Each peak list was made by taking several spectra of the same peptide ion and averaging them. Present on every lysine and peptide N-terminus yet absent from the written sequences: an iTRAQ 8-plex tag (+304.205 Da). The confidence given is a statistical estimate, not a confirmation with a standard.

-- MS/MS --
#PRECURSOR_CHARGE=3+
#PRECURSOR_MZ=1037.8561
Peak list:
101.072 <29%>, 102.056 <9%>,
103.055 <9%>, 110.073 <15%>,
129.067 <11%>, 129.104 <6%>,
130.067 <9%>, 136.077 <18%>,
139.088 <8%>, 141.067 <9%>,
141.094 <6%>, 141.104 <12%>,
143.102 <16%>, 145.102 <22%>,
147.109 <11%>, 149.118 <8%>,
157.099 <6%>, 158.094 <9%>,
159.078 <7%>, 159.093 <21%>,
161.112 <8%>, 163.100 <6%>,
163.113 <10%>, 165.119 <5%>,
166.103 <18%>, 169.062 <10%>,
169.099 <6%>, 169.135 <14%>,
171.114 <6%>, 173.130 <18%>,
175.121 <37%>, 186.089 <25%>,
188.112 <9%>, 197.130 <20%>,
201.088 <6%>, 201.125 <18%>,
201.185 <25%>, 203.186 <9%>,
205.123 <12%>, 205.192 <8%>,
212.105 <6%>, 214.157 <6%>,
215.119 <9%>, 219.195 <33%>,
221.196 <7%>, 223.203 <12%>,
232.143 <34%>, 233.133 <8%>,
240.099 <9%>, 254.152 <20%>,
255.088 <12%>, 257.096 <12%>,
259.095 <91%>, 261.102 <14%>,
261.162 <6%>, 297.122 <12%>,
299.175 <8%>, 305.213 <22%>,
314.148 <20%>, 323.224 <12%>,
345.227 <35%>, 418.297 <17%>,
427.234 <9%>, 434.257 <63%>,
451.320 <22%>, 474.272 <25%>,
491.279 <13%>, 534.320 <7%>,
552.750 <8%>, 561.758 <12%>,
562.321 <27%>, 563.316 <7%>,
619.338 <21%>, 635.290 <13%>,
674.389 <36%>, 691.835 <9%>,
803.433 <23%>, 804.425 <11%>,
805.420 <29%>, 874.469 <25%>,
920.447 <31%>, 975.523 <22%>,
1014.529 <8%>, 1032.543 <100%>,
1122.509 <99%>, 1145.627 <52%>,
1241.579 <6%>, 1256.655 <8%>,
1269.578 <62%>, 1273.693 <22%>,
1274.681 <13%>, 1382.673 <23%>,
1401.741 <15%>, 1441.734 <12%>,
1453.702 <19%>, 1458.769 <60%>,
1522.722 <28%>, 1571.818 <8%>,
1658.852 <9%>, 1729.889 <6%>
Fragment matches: y(1) 175.121 | y(2) 232.143 | y(3) 345.227 | y(4) 474.272 | y(6) 674.389 | y(7) 803.433 | y(8) 874.469 | y(9) 975.523 | y(10) 1032.543 | y(11) 1145.627 | y(12) 1273.693 | y(13) 1401.741 | y(14) 1458.769 | b(1) 434.257 | b(2) 491.279 | b(3) 562.321 | b(4) 619.338 | b(5) 805.420 | b(6) 920.447 | b(8) 1122.509 | b(9) 1269.578 | b(10) 1382.673 | b(11) 1453.702 | y(1)-NH3 158.094 | y(2)-NH3 215.119 | y(10)-H2O 1014.529 | y(12)-NH3 1256.655 | y(14)-NH3 1441.734 | b(12)-H2O 1522.722 | a(3) 534.320 | a(9) 1241.579 | int GA 129.067 | int AS-H2O 141.067 | int AS 159.078 | int IG 171.114 | int SI-CO 173.130 | int GQ 186.089 | int AE 201.088 | int SI 201.125 | int FL 261.162 | int IGQ 299.175 | int GQQ 314.148 | int IGQQ 427.234 | imm Q 101.072 | imm E 102.056 | imm W 159.093 | tag ion 305.213 | b(3) 13C 563.316 | y(7) 13C 804.425 | y(12) 13C 1274.681
Candidate peptides:
1) EGAGWDSDFLASIGQQLGTAESLELGR	secure
Mods: only the fixed ones | Molecular formula: C128[13C]7H211N36[15N]O47 | Cleavages seen: 23 of 26 | Species: Escherichia coli | Residues the ladder does not order: S7-D8, S12-I13, S22-L23

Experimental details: The sample was obtained from Escherichia coli. Fragmented using HCD.